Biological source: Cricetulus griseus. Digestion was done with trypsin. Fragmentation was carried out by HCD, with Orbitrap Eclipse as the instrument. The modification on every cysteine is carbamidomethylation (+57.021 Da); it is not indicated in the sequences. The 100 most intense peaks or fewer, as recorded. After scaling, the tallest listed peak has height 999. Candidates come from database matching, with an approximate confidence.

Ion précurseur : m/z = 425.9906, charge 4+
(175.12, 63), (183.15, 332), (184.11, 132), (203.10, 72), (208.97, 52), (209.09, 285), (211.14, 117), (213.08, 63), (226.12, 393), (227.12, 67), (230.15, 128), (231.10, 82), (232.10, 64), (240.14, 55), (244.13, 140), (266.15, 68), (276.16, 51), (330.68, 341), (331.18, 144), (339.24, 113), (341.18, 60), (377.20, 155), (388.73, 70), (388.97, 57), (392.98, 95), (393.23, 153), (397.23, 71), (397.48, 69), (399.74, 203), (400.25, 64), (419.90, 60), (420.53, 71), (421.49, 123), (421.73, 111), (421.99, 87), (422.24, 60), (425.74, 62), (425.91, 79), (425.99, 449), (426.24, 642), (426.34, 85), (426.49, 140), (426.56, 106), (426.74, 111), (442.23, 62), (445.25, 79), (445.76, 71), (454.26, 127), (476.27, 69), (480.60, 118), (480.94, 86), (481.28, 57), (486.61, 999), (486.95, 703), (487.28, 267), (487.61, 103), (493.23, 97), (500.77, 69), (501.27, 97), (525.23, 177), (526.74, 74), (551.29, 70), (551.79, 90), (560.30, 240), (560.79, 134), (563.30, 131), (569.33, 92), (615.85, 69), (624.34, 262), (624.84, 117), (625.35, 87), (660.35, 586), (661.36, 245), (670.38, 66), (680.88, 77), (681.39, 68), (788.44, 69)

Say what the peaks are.
183.15: int. PI-CO; 203.10: int. TE-CO; 211.14: int. PI; 213.08: int. TE-H2O; 226.12: b2-H2O; 227.12: b2-H2O isotope; 230.15: int. KT; 231.10: int. TE; 244.13: b2; 276.16: y2; 330.68: y6++; 331.18: y6++ isotope; 339.24: int. KPI; 341.18: b3; 377.20: y3; 397.23: y14++++; 421.49: precursor-H2O++++; 421.73: precursor-NH3++++; 425.99: precursor++++; 426.24: precursor++++ isotope; 426.49: precursor++++ 2nd isotope; 426.74: precursor++++ 3rd isotope; 445.25: y8++; 445.76: y8++ isotope; 454.26: b4; 476.27: y4; 486.61: y13+++; 486.95: y13+++ isotope; 487.28: y13+++ 2nd isotope; 487.61: y13+++ 3rd isotope; 500.77: y9-H2O++; 501.27: y9-NH3++; 551.29: y10-H2O++; 551.79: y10-NH3++; 560.30: y10++; 563.30: y5; 569.33: int. PIKTE; 624.34: y11++; 624.84: y11++ isotope; 625.35: y11++ 2nd isotope; 660.35: y6; 661.36: y6 isotope; 680.88: y12++; 788.44: y7

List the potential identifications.
  DKPIKTETKPSVTEK, probability 99%